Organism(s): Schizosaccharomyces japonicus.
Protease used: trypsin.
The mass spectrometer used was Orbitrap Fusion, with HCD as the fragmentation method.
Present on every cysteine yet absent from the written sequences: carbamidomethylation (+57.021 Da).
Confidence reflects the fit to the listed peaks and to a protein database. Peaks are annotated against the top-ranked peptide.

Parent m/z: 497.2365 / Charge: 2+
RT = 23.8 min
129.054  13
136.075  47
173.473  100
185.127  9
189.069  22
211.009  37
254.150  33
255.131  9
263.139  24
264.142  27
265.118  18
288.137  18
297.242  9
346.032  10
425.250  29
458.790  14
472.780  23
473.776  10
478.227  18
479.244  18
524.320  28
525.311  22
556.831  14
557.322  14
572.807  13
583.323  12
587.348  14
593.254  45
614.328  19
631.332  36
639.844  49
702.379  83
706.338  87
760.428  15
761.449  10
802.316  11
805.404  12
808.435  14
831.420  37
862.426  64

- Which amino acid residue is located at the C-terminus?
  R = arginine.

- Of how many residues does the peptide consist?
  Peptide length = 9 residues.

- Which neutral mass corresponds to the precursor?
  Neutral mass = 2 × (m/z − 1.00728) = 992.458 Da.

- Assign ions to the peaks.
  m/z 478.227: y4
m/z 593.254: y5
m/z 706.338: y6
m/z 805.404: y7
m/z 862.426: y8
m/z 189.069: b2
m/z 288.137: b3

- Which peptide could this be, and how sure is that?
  {"MGVLDESSR": "very high"}